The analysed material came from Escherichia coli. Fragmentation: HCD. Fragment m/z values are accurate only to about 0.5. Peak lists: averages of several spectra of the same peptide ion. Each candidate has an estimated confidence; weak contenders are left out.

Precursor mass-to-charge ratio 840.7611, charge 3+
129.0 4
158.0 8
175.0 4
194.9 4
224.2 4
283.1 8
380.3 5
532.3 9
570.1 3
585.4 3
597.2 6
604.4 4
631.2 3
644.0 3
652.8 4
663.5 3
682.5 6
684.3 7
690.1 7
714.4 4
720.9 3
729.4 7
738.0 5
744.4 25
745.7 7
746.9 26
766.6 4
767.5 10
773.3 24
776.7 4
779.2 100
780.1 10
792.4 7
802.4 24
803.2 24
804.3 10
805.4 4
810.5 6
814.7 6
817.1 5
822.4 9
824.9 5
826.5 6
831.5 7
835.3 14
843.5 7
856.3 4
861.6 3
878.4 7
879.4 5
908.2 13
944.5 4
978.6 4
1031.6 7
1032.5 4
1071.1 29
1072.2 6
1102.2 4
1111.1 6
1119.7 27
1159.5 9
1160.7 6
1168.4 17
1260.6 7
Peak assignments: 532.3 is y4 | 744.4 is y6 | 843.5 is y7 | 944.5 is y8 | 1159.5 is y10 | 908.2 is y16++ | 1071.1 is y19++ | 1119.7 is y20++ | 746.9 is y20+++ | 1168.4 is y21++ | 779.2 is y21+++ | 283.1 is b3 | 380.3 is b4 | 1160.7 is y10 iso1
Match: NAPPPTKPVETQTQSTVPDKNDR
Chance of being right: 65%
Alternatives: NAPPPTKPVETQTQSTVPN[Deamidated]KNDR, 20%